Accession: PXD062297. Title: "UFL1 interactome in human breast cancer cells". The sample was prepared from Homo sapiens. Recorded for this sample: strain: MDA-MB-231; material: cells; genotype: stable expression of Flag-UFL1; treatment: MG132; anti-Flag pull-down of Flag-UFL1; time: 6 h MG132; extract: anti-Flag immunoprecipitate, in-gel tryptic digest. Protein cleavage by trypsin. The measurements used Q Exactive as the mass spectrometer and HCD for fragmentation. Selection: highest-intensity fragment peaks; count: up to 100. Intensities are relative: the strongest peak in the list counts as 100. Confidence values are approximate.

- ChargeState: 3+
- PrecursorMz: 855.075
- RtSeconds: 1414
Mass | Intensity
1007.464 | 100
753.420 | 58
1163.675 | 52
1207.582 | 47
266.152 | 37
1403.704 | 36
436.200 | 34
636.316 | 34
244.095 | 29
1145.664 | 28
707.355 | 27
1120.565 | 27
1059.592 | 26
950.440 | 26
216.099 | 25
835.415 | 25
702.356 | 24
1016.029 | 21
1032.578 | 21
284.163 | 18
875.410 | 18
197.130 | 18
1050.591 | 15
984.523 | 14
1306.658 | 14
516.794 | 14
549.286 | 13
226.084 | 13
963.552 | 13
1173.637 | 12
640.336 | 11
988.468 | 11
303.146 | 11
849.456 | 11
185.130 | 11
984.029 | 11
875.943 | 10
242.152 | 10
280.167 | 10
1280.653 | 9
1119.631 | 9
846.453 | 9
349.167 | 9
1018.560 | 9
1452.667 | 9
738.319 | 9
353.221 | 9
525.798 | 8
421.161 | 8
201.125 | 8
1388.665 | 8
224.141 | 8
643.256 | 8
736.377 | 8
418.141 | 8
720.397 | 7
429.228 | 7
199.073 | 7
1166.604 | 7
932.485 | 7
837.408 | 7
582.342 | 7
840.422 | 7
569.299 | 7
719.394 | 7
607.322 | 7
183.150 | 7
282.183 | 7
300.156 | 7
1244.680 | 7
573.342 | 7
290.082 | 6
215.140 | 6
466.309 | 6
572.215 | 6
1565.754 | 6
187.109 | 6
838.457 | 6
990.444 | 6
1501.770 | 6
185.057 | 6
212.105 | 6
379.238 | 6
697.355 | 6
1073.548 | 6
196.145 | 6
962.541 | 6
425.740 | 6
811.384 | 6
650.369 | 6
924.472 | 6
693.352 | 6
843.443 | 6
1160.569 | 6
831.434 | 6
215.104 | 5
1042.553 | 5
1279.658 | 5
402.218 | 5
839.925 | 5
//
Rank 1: NEC(+71.04)DPALALLSDYVLHNSNTM(+15.99)R
Probability: 40%
Matched peaks:
212.105	y3++
738.319	y6
988.468	y8
1452.667	y12
1565.754	y13
839.925	y14++
1016.029	y18++
1073.548	y19++
1160.569	y20++
244.095	b2
418.141	b3
811.384	y7-CH4SO
924.472	y8-CH4SO
1388.665	y12-CH4SO
984.029	y18-CH4SO++
226.084	b2-H2O
216.099	a2
840.422	y14++ iso1
984.523	y18-CH4SO++ iso1